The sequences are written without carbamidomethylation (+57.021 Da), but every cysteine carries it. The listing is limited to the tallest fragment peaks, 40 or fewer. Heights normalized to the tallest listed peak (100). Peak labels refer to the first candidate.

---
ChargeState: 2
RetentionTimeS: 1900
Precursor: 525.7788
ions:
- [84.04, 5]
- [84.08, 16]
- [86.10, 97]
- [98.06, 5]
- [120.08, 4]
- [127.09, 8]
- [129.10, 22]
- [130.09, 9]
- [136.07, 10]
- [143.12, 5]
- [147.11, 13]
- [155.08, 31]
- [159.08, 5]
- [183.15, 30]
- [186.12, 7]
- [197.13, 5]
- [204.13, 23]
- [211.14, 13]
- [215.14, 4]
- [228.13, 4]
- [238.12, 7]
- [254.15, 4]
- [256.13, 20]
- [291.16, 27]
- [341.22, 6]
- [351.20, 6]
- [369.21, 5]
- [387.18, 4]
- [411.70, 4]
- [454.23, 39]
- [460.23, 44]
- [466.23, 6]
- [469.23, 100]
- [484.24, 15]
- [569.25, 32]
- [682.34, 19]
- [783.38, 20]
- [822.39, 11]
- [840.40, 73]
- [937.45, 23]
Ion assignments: 147.11 -> y1; 204.13 -> y2; 291.16 -> y3; 454.23 -> y4; 569.25 -> y5; 682.34 -> y6; 783.38 -> y7; 840.40 -> y8; 937.45 -> y9; 469.23 -> y9++; 211.14 -> b2; 369.21 -> b4; 129.10 -> y1-H2O; 130.09 -> y1-NH3; 186.12 -> y2-H2O; 822.39 -> y8-H2O; 411.70 -> y8-H2O++; 460.23 -> y9-H2O++; 351.20 -> b4-H2O; 183.15 -> a2; 341.22 -> a4; 127.09 -> internal-PG-CO; 155.08 -> internal-PG; 159.08 -> internal-GT; 197.13 -> internal-TI-H2O; 215.14 -> internal-TI; 238.12 -> internal-PGT-H2O; 256.13 -> internal-PGT; 387.18 -> internal-GTID; 484.24 -> internal-PGTID; 84.08 -> imm(K-NH3); 86.10 -> imm(L/I); 136.07 -> imm(Y)
Suggested sequence: LPGTIDYSGK (prob. 99%)
Chemical formula: C47H75N11O16
Precursor mass error: +3.5 ppm
Share of listed intensity explained: 96%
Backbone bonds with an ion: 9 of 9
Precursor neutral mass: 1049.543 Da
Stretches of unproven order: none

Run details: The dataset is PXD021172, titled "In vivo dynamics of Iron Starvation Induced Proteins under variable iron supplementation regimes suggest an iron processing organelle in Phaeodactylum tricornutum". The sample was prepared from Phaeodactylum tricornutum. Experimental condition: material: cells. Proteins were digested with trypsin. Instrument = Q Exactive Plus.